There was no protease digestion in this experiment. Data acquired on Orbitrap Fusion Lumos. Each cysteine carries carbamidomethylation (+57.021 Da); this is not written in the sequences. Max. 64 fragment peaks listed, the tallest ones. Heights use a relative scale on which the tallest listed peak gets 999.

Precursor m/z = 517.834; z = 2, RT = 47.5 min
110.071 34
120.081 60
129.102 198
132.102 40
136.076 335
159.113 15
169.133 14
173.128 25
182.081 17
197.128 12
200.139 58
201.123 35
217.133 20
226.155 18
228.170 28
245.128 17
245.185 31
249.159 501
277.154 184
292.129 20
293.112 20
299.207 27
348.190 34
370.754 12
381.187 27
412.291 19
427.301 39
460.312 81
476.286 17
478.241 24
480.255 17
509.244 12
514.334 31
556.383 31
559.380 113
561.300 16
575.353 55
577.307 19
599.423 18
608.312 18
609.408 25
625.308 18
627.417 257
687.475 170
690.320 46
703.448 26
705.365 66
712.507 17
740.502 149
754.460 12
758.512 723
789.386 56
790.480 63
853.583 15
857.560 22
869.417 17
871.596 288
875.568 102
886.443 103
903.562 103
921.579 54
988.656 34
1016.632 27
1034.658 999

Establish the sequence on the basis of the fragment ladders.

The precursor has m/z 517.834 and charge 2+, which gives a neutral mass of 1033.653 Da.

With water plus a proton (19.018) as the starting point, the y ladder from the C-terminus reads:
y1 132.102: +113.084 = L/I
y2 245.185: +113.083 = L/I
y4 460.312: +215.127 = tentatively K + S, order unknown
y5 559.380: +99.068 = V
y6 687.475: +128.095 = K
y7 758.512: +71.037 = A
y8 871.596: +113.084 = L/I
What remains between the final y ion and the whole peptide (MH+)? 163.06 = Y

Starting from a proton (1.007), the b series reads from the N-terminus:
b2 277.154: +276.147 = tentatively L/I + Y, order unknown
b3 348.190: +71.036 = A
b4 476.286: +128.096 = K
b5 575.353: +99.067 = V
b6 703.448: +128.095 = K
b7 790.480: +87.032 = S
b8 903.562: +113.082 = L/I
(MH+ - H2O) less the final b ion: 113.09 = L/I

matched_peptide = YLAKVKSLL; calculated_mass = 1033.654 Da. Note that the steps do not separate L from I.

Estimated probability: 99%
Peak labels:
* 132.10 = y1
* 136.08 = imm Y
* 173.13 = internal-SL-CO
* 200.14 = internal-AK
* 201.12 = internal-SL
* 228.17 = internal-KV
* 245.19 = y2
* 249.16 = a2
* 277.15 = b2
* 299.21 = internal-AKV
* 348.19 = b3
* 370.75 = y7-H2O²⁺
* 412.29 = internal-LAKV
* 427.30 = internal-AKVK
* 460.31 = y4
* 476.29 = b4
* 559.38 = y5
* 575.35 = b5
* 687.48 = y6
* 703.45 = b6
* 740.50 = y7-H2O
* 758.51 = y7
* 790.48 = b7
* 853.58 = y8-H2O
* 871.60 = y8
* 875.57 = a8
* 903.56 = b8
* 1034.66 = parent